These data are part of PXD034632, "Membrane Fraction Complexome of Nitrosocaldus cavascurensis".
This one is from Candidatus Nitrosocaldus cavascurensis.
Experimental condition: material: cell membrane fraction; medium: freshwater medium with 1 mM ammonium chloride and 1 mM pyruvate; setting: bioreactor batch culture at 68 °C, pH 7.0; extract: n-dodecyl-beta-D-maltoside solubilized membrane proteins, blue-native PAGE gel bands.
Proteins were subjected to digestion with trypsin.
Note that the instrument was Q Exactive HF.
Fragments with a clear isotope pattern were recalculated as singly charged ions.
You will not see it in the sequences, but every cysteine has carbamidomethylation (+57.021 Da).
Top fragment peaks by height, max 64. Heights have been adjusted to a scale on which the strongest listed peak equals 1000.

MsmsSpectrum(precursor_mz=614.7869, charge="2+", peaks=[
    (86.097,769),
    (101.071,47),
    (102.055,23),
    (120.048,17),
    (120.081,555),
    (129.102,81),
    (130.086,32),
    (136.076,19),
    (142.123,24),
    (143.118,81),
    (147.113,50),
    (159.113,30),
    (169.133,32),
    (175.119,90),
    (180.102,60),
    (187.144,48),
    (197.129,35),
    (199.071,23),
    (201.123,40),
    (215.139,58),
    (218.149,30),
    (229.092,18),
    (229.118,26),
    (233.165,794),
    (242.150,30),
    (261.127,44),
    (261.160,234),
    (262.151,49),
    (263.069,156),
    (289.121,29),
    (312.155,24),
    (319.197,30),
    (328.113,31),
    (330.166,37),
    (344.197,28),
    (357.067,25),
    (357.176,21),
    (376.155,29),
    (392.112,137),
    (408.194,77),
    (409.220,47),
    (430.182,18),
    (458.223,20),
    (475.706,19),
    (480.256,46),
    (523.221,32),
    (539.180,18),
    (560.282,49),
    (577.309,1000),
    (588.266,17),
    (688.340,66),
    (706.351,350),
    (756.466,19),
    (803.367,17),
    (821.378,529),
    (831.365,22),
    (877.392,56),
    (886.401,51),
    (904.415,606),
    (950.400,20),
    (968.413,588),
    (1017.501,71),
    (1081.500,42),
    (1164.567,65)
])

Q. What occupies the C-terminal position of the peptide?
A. Arginine, written R.

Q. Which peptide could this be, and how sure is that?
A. FIM(+15.99)DEPAFSR
Confidence: almost certain, 99%

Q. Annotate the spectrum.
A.
y5 577.31
a2 233.17
imm. L/I 86.10
y8-CH4SO 904.42
y8 968.41
imm. F 120.08
y7 821.38
y6 706.35
b2 261.16
M(+15.99)D internal 263.07
M(+15.99)DE internal 392.11
y1 175.12
b3 408.19
y9-CH4SO 1017.50
y6-H2O 688.34
y2 262.15
y5-NH3 560.28
y3 409.22
y4 480.26
IM(+15.99) internal 261.13
y9 1081.50
b4 523.22
IM(+15.99)D internal 376.16
b3-CH4SO 344.20
imm. E 102.06
y8-H2O 950.40
y8-H2O²⁺ 475.71
y7-H2O 803.37
b5-CH4SO 588.27